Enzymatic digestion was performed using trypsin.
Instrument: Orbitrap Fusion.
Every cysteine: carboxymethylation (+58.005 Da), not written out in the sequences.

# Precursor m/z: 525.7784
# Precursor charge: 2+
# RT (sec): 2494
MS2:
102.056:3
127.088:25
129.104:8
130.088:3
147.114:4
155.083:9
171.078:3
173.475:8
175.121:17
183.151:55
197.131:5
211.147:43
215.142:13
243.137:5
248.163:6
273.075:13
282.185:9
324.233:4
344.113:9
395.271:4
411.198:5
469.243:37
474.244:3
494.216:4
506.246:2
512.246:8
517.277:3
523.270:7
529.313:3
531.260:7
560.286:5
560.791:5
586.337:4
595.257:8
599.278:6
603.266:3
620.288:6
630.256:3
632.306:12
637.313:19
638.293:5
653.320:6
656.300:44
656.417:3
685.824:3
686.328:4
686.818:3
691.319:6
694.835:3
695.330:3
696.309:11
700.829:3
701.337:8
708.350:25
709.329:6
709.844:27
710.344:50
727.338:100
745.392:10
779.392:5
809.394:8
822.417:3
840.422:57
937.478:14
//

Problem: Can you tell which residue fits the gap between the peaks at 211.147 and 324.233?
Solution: A gap of 113.086 fits leucine or isoleucine (L/I), residue mass 113.084.

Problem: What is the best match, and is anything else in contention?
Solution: LPLAGSTM(+31.99)TK
How sure: 90%

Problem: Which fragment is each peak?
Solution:
727.338 y7
840.422 y8
183.151 a2
656.300 y6
211.147 b2
469.243 y9²⁺
937.478 y9
282.185 internal PLA
512.246 y4
129.104 y1-H2O
709.329 y7-H2O
599.278 y5
248.163 y2
411.198 y3
638.293 y6-H2O
147.114 y1
395.271 b4
324.233 b3
822.417 y8-H2O
517.277 p-NH3²⁺
130.088 y1-NH3

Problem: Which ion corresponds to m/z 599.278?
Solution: The ion observed at m/z 599.278 is y5. It represents the last 5 residues (STMTK), charge 1+.

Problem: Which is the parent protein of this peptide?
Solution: Nidogen-1 (NID1, F1RGY5), residues 951 to 960; the same sequence is also encoded elsewhere (other genes: 36).

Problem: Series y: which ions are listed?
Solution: y1, y2, y3, y4, y5, y6, y7, y8 and y9.

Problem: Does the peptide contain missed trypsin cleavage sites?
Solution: It has none.